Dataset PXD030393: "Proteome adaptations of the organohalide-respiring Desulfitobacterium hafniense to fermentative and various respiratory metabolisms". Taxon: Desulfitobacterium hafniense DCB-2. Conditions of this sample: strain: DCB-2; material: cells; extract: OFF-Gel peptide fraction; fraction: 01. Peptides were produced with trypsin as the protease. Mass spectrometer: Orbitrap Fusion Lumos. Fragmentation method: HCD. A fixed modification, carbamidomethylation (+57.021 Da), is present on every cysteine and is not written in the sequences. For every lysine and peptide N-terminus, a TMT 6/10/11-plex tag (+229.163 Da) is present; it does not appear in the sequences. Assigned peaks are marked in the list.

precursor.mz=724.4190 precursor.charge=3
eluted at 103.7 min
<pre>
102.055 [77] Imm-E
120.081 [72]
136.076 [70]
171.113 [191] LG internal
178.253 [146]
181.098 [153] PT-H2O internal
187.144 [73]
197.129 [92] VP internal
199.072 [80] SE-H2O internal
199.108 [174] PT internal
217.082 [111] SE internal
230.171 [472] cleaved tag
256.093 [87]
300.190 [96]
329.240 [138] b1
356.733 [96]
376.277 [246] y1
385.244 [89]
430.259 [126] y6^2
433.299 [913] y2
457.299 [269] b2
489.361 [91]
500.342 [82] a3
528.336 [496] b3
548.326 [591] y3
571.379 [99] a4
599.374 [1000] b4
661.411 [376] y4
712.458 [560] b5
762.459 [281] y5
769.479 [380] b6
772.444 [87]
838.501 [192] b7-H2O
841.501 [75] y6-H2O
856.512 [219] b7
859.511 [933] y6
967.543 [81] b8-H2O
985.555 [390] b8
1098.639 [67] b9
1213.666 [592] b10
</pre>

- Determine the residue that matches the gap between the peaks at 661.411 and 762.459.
  Delta = 101.048; match: threonine (T) (residue mass 101.048).

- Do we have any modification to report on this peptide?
  No reportable modification.

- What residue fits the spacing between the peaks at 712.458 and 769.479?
  The step is 57.021; glycine (G) has residue mass 57.021 and matches it.

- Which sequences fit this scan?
  VQAALGSELDVPTLDGK (0.99)

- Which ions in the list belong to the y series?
  y1, y2, y3, y4, y5 and y6.

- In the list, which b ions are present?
  b1, b2, b3, b4, b5, b6, b7, b8, b9 and b10.

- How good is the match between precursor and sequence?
  The m/z calculates to 724.4156, so the error is +4.6 ppm.